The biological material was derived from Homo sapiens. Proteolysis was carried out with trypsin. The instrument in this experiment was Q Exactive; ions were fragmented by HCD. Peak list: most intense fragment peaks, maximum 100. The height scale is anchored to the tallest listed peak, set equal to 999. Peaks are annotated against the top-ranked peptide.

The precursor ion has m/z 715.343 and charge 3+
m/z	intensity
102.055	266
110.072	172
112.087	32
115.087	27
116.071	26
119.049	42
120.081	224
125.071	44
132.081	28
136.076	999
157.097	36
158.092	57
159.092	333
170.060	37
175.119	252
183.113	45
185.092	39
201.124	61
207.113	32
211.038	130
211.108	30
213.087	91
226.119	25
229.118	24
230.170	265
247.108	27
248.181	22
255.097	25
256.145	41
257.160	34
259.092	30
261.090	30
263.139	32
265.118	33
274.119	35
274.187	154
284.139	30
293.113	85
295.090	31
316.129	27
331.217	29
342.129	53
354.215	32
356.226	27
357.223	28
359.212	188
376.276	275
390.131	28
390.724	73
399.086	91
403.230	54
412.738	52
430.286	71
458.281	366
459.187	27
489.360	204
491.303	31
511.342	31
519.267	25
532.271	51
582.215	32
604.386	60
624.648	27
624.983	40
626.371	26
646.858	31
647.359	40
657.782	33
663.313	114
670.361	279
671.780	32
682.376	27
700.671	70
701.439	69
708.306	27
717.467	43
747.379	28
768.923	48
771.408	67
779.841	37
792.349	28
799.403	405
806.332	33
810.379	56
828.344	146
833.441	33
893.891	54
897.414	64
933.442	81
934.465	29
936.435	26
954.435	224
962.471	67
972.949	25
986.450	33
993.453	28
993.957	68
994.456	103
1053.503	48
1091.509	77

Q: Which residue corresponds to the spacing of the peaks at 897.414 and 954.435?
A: A residue mass of 57.021, that of glycine (G), matches the observed gap of 57.021.

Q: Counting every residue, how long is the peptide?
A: 16 residues.

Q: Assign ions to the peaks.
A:
- 175.119: y(1)
- 274.187: y(2)
- 403.230: y(3)
- 532.271: y(4)
- 663.313: y(5)
- 810.379: y(6)
- 897.414: y(7)
- 954.435: y(8)
- 1053.503: y(9)
- 359.212: b(1)
- 458.281: b(2)
- 670.361: b(4)
- 799.403: b(5)
- 962.471: b(6)
- 1091.509: b(7)
- 158.092: y(1)-17
- 257.160: y(2)-17
- 331.217: a(1)
- 430.286: a(2)
- 771.408: a(5)
- 934.465: a(6)
- 157.097: int VG
- 185.092: int PD-28
- 201.124: int EV-28
- 211.108: int EV-18
- 213.087: int PD
- 229.118: int EV
- 259.092: int EE
- 261.090: int ME
- 265.118: int EY-28
- 293.113: int EY
- 342.129: int PDE
- 390.131: int MEE
- 102.055: Imm-E
- 112.087: Imm-R-17
- 120.081: Imm-F
- 136.076: Imm-Y
- 230.170: whole tag

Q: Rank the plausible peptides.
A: (tmt)-EVPDEYEVGSFMEEVR
Estimated confidence: 0.99